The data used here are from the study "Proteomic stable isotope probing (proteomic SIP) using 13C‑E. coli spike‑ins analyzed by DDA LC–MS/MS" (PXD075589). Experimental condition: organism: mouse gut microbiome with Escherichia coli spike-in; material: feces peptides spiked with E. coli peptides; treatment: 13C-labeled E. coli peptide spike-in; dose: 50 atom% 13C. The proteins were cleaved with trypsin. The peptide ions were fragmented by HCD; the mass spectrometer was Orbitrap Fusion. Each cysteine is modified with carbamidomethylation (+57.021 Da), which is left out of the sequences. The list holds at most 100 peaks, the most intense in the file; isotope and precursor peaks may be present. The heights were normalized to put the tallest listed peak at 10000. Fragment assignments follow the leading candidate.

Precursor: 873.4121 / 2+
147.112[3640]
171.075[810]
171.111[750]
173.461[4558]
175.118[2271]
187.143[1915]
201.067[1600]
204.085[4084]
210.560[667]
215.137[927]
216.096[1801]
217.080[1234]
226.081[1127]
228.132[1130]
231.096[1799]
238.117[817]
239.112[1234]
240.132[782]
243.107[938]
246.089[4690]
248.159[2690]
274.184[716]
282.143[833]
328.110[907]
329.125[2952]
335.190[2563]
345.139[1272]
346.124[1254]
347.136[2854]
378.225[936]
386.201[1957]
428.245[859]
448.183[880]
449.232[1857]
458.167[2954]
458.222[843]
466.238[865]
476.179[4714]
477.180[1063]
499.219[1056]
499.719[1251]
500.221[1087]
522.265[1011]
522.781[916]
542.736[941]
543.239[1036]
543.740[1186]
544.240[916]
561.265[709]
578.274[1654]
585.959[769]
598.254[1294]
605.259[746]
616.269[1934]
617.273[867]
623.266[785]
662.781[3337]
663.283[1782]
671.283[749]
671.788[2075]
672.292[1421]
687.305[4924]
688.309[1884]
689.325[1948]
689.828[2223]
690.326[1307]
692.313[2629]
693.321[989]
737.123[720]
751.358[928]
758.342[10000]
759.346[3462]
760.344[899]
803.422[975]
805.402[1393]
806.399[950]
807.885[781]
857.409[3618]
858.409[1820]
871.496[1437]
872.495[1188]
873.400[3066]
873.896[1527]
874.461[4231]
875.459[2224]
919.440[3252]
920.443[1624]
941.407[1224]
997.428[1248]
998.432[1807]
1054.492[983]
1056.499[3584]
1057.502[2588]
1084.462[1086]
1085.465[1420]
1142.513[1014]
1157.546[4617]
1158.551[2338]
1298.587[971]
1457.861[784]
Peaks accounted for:
mz,ion
476.18,b4
246.09,b2
1157.55,y10
147.11,y1
1056.50,y9
919.44,y8
873.40,parent^2
458.17,b4-18
329.13,b3-18
347.14,b3
248.16,y2
692.31,y6
1057.50,y9+i
335.19,y3
1158.55,y10+i
449.23,y4
578.27,y5
920.44,y8+i
873.90,parent^2+i
805.40,y7
345.14,int NTE
941.41,b8
477.18,b4+i
693.32,y6+i
1054.49,b9
806.40,y7+i
448.18,a4
466.24,int ITHN
458.22,int NTEI
807.89,y14^2
First choice: MNTEITHNLNENSTK, 99%
Error: +2.7 ppm
Share of listed intensity explained: 37%
Cleavages seen: 14 of 14
Observed mass: 1744.810 Da
Order taken from the database: none